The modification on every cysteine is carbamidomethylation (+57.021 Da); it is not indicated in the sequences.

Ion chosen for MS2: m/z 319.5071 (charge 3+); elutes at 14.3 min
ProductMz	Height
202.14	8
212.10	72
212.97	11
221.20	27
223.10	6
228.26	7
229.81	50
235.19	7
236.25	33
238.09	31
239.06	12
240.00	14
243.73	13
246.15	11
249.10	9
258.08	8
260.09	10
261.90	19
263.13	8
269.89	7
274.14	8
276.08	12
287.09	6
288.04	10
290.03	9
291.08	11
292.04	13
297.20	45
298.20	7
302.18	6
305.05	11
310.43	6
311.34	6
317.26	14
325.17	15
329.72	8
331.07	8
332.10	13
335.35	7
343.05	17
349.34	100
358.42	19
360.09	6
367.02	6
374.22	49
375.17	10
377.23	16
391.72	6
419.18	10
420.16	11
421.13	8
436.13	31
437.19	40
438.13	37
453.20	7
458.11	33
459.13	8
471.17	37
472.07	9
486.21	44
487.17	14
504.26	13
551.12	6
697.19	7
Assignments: 260.09 y2, 317.26 y3, 374.22 y4, 471.17 y5, 236.25 y5(2+), 305.05 y6(2+), 221.20 b2, 486.21 b4, 243.73 b4(2+), 697.19 b7, 331.07 b3-18, 332.10 b3-17, 349.34 b7(2+) or b3, 375.17 y4 isotope, 472.07 y5 isotope, 487.17 b4 isotope
Hits: {"HT(-18.01)QHPGGLK": 0.80}

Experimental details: The sample analysed here came from Bacillus subtilis subsp. subtilis NCIB 3610 = ATCC 6051 = DSM 10. Sample details: strain: NCIB 3610; material: pellicle biofilm cells; time: 32 h. Enzyme: trypsin. How were the ions fragmented? By HCD. The fragment scans are low resolution (about ±0.5 m/z).